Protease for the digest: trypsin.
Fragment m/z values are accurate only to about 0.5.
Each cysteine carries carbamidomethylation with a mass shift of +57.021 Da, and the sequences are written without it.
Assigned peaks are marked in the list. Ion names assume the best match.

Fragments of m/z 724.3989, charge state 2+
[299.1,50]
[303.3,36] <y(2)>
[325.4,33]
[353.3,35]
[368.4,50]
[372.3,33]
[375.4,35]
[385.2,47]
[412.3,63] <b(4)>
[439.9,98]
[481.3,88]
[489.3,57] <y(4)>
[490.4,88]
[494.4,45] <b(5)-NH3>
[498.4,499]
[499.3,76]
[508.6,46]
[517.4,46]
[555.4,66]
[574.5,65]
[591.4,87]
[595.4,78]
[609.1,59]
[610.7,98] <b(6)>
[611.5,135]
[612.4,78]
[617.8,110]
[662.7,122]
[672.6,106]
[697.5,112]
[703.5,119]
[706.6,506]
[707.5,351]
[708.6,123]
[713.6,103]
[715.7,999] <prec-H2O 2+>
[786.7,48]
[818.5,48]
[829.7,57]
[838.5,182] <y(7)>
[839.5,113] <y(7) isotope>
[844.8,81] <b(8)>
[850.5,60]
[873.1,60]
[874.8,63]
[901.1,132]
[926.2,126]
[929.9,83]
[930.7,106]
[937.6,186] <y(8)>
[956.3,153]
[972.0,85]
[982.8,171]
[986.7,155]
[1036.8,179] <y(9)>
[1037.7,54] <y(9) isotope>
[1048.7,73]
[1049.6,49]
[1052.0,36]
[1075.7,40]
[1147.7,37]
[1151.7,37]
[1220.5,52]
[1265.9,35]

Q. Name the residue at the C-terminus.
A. That is arginine (R).

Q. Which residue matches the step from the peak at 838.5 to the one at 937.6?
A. A gap of 99.1 fits valine (V), residue mass 99.1.

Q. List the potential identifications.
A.
  NIALVVYADGEKR (99%)

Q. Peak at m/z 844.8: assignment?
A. The signal at m/z 844.8 is annotated b(8): the first 8 residues (NIALVVYA), charge 1+.